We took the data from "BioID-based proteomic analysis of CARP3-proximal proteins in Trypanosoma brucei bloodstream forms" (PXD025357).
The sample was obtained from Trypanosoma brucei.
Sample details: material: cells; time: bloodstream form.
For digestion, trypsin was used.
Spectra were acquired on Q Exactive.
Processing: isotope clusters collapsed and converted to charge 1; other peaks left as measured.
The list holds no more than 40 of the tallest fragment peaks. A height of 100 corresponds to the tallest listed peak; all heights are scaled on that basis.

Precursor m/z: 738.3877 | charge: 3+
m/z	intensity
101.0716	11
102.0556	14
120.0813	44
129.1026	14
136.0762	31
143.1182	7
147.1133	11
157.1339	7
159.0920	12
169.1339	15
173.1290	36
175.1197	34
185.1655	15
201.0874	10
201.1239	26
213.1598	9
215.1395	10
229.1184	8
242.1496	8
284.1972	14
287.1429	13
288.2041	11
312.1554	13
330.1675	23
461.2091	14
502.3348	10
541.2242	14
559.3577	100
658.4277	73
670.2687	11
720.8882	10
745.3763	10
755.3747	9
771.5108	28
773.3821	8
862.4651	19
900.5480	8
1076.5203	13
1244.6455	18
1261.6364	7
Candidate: SIEMLQAPVDNDELVGTLLR
Confidence in the match: very high, 99%
Chemical formula: C95H161N25O33S; Calculated mass: 2212.1409 Da; Matched intensity: 68%; Backbone bonds with an ion: 12 of 19; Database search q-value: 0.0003; From protein: Tb-292 membrane associated protein (Tb03.5L5.760, Q580S2); Protein's organism: Trypanosoma brucei; Precursor neutral mass: 2212.141 Da
Peak labels: 175.1197 -> y1, 288.2041 -> y2, 502.3348 -> y4, 559.3577 -> y5, 658.4277 -> y6, 771.5108 -> y7, 900.5480 -> y8, 1244.6455 -> y11, 720.8882 -> y13^2, 201.1239 -> b2, 330.1675 -> b3, 461.2091 -> b4, 773.3821 -> b7, 312.1554 -> b3-18, 755.3747 -> b7-18, 173.1290 -> a2, 185.1655 -> int(LV-28), 213.1598 -> int(LV), 215.1395 -> int(TL), 242.1496 -> int(LQ), 541.2242 -> int(PVDND), 670.2687 -> int(PVDNDE), 101.0716 -> imm Q, 102.0556 -> imm E